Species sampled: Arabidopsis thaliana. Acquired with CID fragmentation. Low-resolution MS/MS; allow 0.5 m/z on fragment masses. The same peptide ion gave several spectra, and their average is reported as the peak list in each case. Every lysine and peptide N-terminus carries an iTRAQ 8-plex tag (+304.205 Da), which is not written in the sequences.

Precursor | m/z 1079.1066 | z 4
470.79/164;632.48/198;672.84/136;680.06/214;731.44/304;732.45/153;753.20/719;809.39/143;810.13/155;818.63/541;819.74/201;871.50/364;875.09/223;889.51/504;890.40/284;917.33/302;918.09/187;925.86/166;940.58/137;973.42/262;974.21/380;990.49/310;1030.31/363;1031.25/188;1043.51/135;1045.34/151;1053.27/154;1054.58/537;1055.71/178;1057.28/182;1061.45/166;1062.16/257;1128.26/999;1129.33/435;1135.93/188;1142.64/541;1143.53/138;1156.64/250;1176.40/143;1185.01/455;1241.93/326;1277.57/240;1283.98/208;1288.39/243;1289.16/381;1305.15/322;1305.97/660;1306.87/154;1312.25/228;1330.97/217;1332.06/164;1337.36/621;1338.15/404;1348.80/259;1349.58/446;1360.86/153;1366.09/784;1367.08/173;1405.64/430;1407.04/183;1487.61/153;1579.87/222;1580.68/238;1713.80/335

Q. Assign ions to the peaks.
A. 940.58 is y3 +GKK | 470.79 is y3(2+) | 672.84 is y7(2+) | 875.09 is y10(2+) +LYQ | 1054.58 is y13(2+) +EET | 1128.26 is y14(2+) +F | 1305.15 is y18(2+) | 1348.80 is y19(2+) +S | 1405.64 is y20(2+) +I | 1142.64 is y26(3+) | 632.48 is b3 +TLL | 731.44 is b4 +V | 889.51 is b6 +SA | 1043.51 is b8 +PG | 917.33 is b16(2+) | 973.42 is b17(2+) +I | 1030.31 is b18(2+) +L | 871.50 is b6-H2O | 1330.97 is b23-H2O(2+) | 818.63 is b5 or y9(2+) | 1156.64 is y5 or b9 | 732.45 is b4+i | 890.40 is b6+i

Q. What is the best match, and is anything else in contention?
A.
1. TLLVSAPGLGQYISGAILFEETLYQSTTDGKK [0.99]

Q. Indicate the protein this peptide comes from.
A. Fructose-bisphosphate aldolase 1, chloroplastic (FBA1, Q9SJU4), residues 101 to 132.

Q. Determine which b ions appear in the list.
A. b3, b4, b6, b8, b16, b17 and b18.

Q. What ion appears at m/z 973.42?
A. m/z 973.42 is b17(2+): the first 17 residues (TLLVSAPGLGQYISGAI), charge 2+.